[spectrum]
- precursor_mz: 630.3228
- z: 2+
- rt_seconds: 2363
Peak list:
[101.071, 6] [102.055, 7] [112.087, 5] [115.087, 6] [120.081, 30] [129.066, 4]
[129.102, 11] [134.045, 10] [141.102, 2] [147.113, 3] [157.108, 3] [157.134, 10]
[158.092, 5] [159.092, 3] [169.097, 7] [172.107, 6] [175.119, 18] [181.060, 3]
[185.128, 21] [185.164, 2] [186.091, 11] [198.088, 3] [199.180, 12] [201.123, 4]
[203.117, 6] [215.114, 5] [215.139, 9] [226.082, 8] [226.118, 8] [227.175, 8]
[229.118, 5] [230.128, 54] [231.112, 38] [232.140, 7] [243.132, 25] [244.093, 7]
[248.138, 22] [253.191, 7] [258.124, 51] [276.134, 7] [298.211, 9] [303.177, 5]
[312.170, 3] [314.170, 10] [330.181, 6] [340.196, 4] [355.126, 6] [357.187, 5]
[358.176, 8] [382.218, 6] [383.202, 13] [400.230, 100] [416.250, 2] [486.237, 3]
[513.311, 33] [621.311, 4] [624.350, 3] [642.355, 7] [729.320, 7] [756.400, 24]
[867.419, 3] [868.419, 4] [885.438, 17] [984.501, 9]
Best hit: QFVENEIPAGR
Confidence in the match: 99%
Other contenders: n/a
Monoisotopic mass: 1258.6306 Da | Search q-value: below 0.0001 | Residues the ladder does not order: Q1-F2
Peak labels: 400.230 [y4]; 258.124 [b2-H2O]; 513.311 [y5]; 120.081 [Imm-F]; 243.132 [internal EI]; 756.400 [y7]; 248.138 [a2]; 175.119 [y1]; 885.438 [y8]; 383.202 [y4-NH3]; 984.501 [y9]; 215.139 [internal EI-CO]; 226.082 [internal EN-H2O]; 358.176 [b3-NH3]; 226.118 [internal PAG]; 169.097 [internal PA]; 729.320 [b6-H2O]; 276.134 [b2]; 102.055 [Imm-E]; 232.140 [y2]; 642.355 [y6]; 244.093 [internal EN]; 382.218 [y4-H2O]; 101.071 [a1]; 158.092 [y1-NH3]; 229.118 [internal VE]; 215.114 [y2-NH3]; 303.177 [y3]; 357.187 [b3-H2O]; 112.087 [Imm-R-NH3]; 201.123 [internal VE-CO]; 129.066 [internal AG]; 621.311 [p-H2O^2]; 868.419 [y8-NH3]; 486.237 [b4-H2O]; 867.419 [y8-H2O]; 157.108 [y1-H2O]; 624.350 [y6-H2O]; 141.102 [internal PA-CO]

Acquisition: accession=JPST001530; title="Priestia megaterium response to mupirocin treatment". The sample under study is from Priestia megaterium NBRC 15308 = ATCC 14581. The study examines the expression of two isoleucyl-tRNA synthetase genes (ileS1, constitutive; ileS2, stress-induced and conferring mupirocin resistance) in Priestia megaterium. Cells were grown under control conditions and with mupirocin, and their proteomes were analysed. Sample details: strain: NBRC 15308 (ATCC 14581). Proteolysis was carried out with trypsin. Instrument for these spectra: Q Exactive.